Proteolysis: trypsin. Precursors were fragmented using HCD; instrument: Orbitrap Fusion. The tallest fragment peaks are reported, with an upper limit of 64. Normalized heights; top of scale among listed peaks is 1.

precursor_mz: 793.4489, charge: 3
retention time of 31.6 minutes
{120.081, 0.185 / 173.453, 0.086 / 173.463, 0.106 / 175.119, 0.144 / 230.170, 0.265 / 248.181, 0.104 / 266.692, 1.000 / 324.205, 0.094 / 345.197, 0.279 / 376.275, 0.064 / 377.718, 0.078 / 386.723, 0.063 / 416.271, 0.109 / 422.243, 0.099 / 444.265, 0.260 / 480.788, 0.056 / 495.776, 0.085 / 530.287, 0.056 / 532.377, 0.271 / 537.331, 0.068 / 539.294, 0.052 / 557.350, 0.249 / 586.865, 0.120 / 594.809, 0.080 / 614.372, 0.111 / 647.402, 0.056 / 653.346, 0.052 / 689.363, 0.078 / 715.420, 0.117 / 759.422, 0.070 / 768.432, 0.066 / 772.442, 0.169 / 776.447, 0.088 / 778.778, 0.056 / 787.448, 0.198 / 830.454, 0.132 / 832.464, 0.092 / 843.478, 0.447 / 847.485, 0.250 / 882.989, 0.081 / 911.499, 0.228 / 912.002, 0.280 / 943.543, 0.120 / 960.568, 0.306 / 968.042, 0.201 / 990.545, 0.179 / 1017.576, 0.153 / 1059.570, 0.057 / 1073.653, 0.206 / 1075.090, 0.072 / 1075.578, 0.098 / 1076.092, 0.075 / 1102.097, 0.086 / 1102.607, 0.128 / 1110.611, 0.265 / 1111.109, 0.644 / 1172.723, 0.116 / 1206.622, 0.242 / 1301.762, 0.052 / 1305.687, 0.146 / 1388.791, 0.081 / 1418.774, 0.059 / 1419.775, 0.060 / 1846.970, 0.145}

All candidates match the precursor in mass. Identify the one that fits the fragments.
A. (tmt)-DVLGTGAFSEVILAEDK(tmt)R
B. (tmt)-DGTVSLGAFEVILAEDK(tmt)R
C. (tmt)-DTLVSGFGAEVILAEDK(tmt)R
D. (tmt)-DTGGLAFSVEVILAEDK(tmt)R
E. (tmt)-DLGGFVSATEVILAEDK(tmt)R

Candidate A: (tmt)-DVLGTGAFSEVILAEDK(tmt)R.

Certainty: very strong, 99%
Fragment annotation:
mz,ion
120.081,immonium F
175.119,y1
230.170,cleaved tag
266.692,y2++
324.205,y3++
345.197,b1
416.271,a2
444.265,b2
480.788,y6++
532.377,y2
537.331,y7++
557.350,b3
586.865,y8++
614.372,b4
647.402,y3
715.420,b5
759.422,y4-NH3
768.432,y11++
772.442,b6
776.447,y4
787.448,p-H2O+++
830.454,y5-NH3
832.464,y13++
843.478,b7
847.485,y5
882.989,y14++
911.499,y15++
912.002,y15++ M+1
943.543,y6-NH3
960.568,y6
968.042,y16++
990.545,b8
1017.576,y17++
1059.570,b9-H2O
1073.653,y7
1102.607,b17++
1172.723,y8
1206.622,b10
1301.762,y9
1305.687,b11
1388.791,y10
1418.774,b12
1419.775,b12 M+1
1846.970,b16